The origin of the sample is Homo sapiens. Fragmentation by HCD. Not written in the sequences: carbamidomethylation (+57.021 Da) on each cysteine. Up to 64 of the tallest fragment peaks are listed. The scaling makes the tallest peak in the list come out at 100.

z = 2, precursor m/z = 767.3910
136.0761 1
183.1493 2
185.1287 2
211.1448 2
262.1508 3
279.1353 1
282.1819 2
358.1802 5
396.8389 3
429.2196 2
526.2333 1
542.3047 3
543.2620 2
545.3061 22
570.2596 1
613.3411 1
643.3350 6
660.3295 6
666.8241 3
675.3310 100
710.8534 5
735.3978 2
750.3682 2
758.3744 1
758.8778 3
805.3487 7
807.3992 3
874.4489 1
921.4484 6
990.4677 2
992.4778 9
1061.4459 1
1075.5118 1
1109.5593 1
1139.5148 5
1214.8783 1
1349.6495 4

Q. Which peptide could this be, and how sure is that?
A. IAPLM[+15.9949]ANFDPSVSR
Estimated confidence: 0.99
Next best: none close

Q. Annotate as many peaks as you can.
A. y2 262.1508; y5 545.3061; y6 660.3295; y7 807.3992; y8 921.4484; y9 992.4778; y10 1139.5148; y10^2+ 570.2596; y12 1349.6495; y12^2+ 675.3310; y13^2+ 710.8534; b2 185.1287; b3 282.1819; b5 542.3047; b6 613.3411; b8 874.4489; y10-CH4SO 1075.5118; y12-CH4SO^2+ 643.3350; y12-NH3^2+ 666.8241; b11-CH4SO 1109.5593; precursor-H2O^2+ 758.3744; precursor-NH3^2+ 758.8778; int(PL-CO) 183.1493; int(PL) 211.1448; int(PLM[+15.9949]) 358.1802; int(APLM[+15.9949]) 429.2196; int(PLM[+15.9949]AN) 543.2620

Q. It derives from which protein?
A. Plexin domain-containing protein 2 (PLXDC2, Q6UX71), residues 199 to 212.

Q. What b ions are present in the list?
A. b2, b3, b5, b6 and b8.

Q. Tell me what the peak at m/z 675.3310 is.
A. m/z 675.3310: y12^2+, the last 12 residues (PLMANFDPSVSR), charge 2+.

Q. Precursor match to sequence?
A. Computed m/z 767.3901, giving +1.1 ppm error.